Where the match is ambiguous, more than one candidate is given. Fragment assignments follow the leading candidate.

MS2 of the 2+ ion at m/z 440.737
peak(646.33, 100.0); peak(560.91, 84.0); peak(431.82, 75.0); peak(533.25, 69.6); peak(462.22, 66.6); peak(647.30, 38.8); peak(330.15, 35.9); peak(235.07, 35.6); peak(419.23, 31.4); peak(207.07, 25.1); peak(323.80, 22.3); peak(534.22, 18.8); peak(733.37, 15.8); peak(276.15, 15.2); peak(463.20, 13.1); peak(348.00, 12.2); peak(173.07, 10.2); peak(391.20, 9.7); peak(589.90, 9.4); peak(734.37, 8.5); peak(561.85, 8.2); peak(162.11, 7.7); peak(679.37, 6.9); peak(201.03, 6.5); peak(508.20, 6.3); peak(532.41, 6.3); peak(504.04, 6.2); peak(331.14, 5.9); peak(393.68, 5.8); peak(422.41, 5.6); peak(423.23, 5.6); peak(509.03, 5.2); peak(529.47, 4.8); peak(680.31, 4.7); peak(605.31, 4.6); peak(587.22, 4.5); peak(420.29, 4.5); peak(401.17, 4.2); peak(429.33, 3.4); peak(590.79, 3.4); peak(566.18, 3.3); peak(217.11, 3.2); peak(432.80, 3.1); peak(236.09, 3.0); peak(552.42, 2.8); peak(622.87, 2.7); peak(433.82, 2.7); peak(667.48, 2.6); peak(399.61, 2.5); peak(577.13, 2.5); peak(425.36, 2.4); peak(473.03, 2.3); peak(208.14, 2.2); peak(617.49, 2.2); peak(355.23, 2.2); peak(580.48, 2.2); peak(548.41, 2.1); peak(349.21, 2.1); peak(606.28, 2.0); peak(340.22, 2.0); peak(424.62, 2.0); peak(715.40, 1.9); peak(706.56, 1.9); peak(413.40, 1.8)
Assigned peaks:
y2 +TR	276.15
y3 +W	462.22
y4 +A	533.25
y5 +L	646.33
y5 2+	323.80
y6 +S	733.37
b2 +FS	235.07
b4 +LA	419.23
b5 +W	605.31
y6-H2O	715.40
b2-H2O	217.11
b3-H2O	330.15
b4-H2O	401.17
b5-H2O	587.22
a2	207.07
a4	391.20
precursor-H2O 2+	431.82
b4 iso1	420.29
y3 iso1	463.20
y4 iso1	534.22
b5 iso1	606.28
y5 iso1	647.30
y6 iso1	734.37
What it could be:
  FSLAWTR (confidence 99%)
Modifications: none
Elemental formula: C42H61N11O10
Backbone bonds with an ion: 5 of 6

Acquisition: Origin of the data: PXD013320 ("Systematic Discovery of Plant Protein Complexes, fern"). The sample is from Ceratopteris richardii. Sample details: run type: fraction series; material: frond extract; extract: native extract, size exclusion chromatography. The proteins were cleaved with trypsin. Measured on Orbitrap Fusion. The fragment scans are low resolution (about ±0.5 m/z).